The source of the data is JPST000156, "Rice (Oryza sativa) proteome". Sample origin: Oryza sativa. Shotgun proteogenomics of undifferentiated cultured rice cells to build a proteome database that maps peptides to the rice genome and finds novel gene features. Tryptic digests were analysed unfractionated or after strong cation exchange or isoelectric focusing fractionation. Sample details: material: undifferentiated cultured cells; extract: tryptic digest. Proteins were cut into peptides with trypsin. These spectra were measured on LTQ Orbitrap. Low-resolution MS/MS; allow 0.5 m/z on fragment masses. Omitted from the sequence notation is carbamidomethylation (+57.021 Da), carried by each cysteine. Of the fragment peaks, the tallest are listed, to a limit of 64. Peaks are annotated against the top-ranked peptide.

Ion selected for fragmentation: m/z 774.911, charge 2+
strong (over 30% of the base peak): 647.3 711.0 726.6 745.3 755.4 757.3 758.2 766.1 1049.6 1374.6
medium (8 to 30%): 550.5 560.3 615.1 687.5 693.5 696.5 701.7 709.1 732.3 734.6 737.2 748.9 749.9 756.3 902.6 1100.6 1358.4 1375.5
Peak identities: y4 at 550.5, y5 at 687.5, y7 at 902.6, y8 at 1049.6, y13++ at 711.0, b7 at 647.3, b11 at 1100.6, b13 at 1374.6, b8-H2O or y6-NH3 at 757.3, precursor-H2O++ at 766.1, b13 isotope at 1375.5
Sequence: KGAGSVFKSHTHHR (firm)
Chemical formula: C67H105N25O18 | Calculated monoisotopic mass: 1547.8069 Da | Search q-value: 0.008 | Neutral mass: 1547.807 Da